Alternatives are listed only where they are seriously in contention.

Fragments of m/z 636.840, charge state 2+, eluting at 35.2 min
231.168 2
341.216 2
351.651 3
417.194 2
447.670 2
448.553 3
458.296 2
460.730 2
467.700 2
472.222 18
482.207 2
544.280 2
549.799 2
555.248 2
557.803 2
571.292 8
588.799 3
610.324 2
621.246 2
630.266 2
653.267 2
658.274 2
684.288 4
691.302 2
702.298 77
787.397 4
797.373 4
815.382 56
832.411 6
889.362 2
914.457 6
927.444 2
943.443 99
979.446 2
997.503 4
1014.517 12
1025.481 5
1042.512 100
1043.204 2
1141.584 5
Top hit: READTEIQVVL
Estimated confidence: 0.99
Close rivals: none
Calculated mass: 1271.6721 Da; Bonds covered: 6 of 10; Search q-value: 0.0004; From protein: Protein amnionless (AMN, Q9BXJ7); Position in protein: 301-311; Organism: Homo sapiens; Precursor neutral mass: 1271.665 Da
Identified fragments:
y2: 231.168
int IQV: 341.216
b6^2+: 351.651
y4: 458.296
b4: 472.222
b5-18: 555.248
b10^2+: 571.292
b6-18: 684.288
b6: 702.298
a7: 787.397
b7-18: 797.373
b7: 815.382
b8: 943.443
a9: 1014.517
b9-17: 1025.481
b9: 1042.512
b10: 1141.584

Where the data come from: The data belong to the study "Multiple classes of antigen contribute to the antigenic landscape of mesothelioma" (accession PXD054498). The sample under study is from Homo sapiens. Conditions of this sample: material: pleural effusion cells; clinical group: epithelioid malignant pleural mesothelioma; extract: HLA class I peptides (W6/32 immunoprecipitation). The peptides were analyzed without enzymatic digestion. Instrument used: Bruker Daltonics timsTOF series.